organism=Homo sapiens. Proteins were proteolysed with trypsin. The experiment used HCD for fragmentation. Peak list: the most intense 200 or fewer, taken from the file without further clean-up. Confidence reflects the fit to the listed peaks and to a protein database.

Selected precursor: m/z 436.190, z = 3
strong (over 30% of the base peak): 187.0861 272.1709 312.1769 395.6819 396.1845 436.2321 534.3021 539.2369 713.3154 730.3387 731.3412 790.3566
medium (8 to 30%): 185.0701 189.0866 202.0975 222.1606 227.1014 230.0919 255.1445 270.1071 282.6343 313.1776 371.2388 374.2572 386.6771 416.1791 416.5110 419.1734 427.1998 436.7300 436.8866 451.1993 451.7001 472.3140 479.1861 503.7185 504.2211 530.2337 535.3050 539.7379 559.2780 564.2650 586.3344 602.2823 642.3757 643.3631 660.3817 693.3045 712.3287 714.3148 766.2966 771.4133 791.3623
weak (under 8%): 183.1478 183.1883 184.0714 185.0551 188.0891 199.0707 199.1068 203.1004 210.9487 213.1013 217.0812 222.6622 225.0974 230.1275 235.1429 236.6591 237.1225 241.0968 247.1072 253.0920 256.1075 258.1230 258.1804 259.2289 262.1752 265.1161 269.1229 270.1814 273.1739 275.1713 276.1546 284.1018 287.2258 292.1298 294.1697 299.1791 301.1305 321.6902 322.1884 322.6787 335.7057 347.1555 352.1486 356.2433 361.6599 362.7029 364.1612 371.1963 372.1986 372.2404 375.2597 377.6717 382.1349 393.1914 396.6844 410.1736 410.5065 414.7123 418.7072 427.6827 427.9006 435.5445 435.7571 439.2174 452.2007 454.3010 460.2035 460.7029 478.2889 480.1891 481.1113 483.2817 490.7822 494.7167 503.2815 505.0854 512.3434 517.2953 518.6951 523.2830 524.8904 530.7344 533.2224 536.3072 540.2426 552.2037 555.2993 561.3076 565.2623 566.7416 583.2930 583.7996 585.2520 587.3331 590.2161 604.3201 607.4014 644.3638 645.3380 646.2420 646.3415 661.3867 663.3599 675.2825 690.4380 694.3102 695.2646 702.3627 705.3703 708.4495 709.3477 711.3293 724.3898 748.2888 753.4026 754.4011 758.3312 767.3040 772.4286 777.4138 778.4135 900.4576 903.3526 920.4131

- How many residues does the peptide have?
  10 residues.

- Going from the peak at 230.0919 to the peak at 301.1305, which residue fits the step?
  Spacing 71.0386 -> alanine (A), residue mass 71.0371.

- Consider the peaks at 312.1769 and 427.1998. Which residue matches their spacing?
  The gap is 115.0229, which matches aspartate (D), residue mass 115.0269.

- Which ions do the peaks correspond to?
  y2	312.1769
y3	427.1998
y4	564.2650
y4(2+)	282.6343
y5	693.3045
y5(2+)	347.1555
y6	790.3566
y6(2+)	395.6819
y7(2+)	460.2035
y8(2+)	503.7185
y9(2+)	539.2369
b1	230.0919
b2	301.1305
y3-NH3	410.1736
y6-H2O(2+)	386.6771
y7-H2O(2+)	451.1993
y8-H2O(2+)	494.7167
y9-H2O(2+)	530.2337
a1	202.0975
internal PEH	364.1612
internal EHD	382.1349
internal PEHD	479.1861
a1+i	203.1004
y2+i	313.1776
y6(2+)+i	396.1845
y6(2+)+2i	396.6844
y7-H2O(2+)+i	451.7001
y7-H2O(2+)+2i	452.2007
y7(2+)+i	460.7029
internal PEHD+i	480.1891
y8(2+)+i	504.2211
y9-H2O(2+)+i	530.7344
y9(2+)+i	539.7379
y9(2+)+2i	540.2426
y5+i	694.3102
y6+i	791.3623

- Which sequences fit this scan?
  [Carbamyl]-WASEPEHDHR, probability 0.99

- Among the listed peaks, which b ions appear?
  b1 and b2.

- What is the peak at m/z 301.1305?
  Assignment for m/z 301.1305: b2, i.e. the first 2 residues (WA), charge 1+.

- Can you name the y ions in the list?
  y2, y3, y4, y5, y6, y7, y8 and y9.

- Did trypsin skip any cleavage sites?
  None present.